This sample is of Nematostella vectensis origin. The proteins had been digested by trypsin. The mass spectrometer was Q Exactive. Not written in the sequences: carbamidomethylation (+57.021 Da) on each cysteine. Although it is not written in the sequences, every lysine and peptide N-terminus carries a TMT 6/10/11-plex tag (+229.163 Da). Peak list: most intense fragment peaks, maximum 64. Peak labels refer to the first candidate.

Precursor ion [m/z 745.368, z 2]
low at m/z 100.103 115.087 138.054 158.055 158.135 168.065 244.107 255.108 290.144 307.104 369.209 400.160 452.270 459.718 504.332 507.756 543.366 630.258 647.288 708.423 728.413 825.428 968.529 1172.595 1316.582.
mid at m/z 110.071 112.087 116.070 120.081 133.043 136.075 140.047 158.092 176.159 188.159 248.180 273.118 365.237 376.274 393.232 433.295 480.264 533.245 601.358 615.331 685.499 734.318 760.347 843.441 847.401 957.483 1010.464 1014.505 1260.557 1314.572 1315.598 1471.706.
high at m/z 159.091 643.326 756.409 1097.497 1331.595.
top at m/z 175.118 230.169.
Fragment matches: y1+ +R = 175.118; y2+ +D = 290.144; y4+ +GW = 533.245; y5+ +N = 647.288; y6+ +S = 734.318; y7+ +L = 847.401; y8+ +Y = 1010.464; y9+ +S = 1097.497; b1+ +Y = 393.232; b2+ +S = 480.264; b3+ +Y = 643.326; b4+ +L = 756.409; b5+ +S = 843.441; b6+ +N = 957.483; b7+ +G = 1014.505; b9+ +WD = 1315.598; y1-NH3+ = 158.092; y2-NH3+ = 273.118; y5-NH3+ = 630.258; b5-H2O+ = 825.428; a1+ = 365.237; a2+ = 452.270; a3+ = 615.331; a4+ = 728.413; GW internal = 244.107; imm(R-NH3) = 112.087; imm(Y) = 136.075; imm(W) = 159.091; intact tag = 230.169
Peptide call: YSYLSNGWDR
Estimated confidence: high, 99%
Competing matches: nothing close
Formula: C65[13C]4H97N16[15N]O20; Calculated monoisotopic mass: 1488.7200 Da; Explained intensity: 66%; Cleavages seen: 9 of 9; Neutral mass: 1488.721 Da; Stretches of unproven order: none